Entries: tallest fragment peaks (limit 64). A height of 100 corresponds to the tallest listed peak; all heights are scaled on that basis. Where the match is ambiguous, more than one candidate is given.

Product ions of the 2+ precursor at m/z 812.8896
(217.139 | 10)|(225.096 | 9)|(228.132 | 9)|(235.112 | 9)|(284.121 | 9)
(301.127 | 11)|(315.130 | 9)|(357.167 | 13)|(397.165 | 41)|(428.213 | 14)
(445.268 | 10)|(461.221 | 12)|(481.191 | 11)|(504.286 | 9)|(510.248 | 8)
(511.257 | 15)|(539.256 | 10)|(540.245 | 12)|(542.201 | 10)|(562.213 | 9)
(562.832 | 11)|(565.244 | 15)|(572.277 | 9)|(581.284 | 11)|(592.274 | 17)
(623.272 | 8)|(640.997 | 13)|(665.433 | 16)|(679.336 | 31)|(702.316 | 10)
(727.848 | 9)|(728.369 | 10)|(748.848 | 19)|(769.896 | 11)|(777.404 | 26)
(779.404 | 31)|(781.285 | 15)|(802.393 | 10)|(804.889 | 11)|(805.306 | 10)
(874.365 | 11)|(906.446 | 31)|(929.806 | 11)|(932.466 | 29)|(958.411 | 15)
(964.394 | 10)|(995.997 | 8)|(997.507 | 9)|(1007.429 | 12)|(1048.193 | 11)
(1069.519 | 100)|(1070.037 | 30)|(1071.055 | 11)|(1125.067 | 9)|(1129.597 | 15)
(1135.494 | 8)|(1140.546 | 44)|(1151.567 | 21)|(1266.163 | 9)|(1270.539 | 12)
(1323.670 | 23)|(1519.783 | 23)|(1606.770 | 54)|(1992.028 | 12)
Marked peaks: 565.24 is y5 | 777.40 is y7 | 906.45 is y8 | 1069.52 is y9 | 1140.55 is y10 | 748.85 is y14(2+) | 397.17 is b4-NH3 | 539.26 is b6-NH3 | 702.32 is b7-NH3
Potential peptides:
1) QDLGAAYEVLSDSEK | 80%
2) something unlisted | 20%

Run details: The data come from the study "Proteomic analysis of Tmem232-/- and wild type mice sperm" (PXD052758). Source organism: Mus musculus. Recorded for this sample: material: sperm from caudal epididymis; time: 8 weeks old; multiplexed genotypes: Tmem232 knockout and wild type. Proteolytic enzyme: trypsin. Instrument used: timsTOF Pro. Fragment m/z values are singly charged equivalents where a charge could be assigned, and as recorded otherwise.